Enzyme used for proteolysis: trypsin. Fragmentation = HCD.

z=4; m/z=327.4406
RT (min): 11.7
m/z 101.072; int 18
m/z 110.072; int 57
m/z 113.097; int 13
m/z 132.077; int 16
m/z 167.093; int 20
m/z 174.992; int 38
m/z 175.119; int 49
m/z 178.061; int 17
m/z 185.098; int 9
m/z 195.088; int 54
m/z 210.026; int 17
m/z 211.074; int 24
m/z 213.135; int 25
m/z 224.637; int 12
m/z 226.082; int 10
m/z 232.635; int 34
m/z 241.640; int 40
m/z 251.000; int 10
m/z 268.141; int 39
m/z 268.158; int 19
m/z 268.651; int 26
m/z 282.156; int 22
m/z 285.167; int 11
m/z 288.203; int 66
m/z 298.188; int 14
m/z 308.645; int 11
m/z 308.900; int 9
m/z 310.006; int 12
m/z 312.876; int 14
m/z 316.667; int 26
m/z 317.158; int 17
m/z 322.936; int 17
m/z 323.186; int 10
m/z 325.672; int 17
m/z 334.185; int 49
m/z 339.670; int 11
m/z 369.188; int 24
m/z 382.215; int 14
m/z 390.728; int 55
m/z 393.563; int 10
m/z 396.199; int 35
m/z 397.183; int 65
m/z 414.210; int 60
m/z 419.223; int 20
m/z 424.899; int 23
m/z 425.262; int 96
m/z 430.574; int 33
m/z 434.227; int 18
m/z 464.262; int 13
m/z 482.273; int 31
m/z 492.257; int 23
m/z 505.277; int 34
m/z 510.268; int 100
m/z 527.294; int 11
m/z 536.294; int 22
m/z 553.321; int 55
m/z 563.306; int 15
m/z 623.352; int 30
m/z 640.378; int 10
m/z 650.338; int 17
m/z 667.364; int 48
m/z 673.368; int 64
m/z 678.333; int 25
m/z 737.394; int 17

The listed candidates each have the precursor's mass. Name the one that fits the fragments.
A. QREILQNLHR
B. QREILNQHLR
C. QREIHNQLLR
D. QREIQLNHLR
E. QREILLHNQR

Option B: QREILNQHLR.

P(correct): 99%
Labelled peaks: {"510.268": "b8 2+", "425.262": "y3", "288.203": "y2", "397.183": "b3-NH3", "414.210": "b3", "110.072": "Imm-H", "553.321": "y4", "390.728": "y6 2+", "334.185": "y5 2+", "175.119": "y1", "667.364": "y5", "268.141": "b2-NH3", "396.199": "b3-H2O", "623.352": "b5-NH3", "268.651": "y4-NH3 2+", "213.135": "y3 2+", "536.294": "y4-NH3", "101.072": "a1", "322.936": "parent-H2O 4+", "650.338": "y5-NH3", "325.672": "y5-NH3 2+", "737.394": "b6-NH3", "382.215": "y6-NH3 2+", "527.294": "b4", "285.167": "b2", "323.186": "parent-NH3 4+", "393.563": "y9 3+", "640.378": "b5"}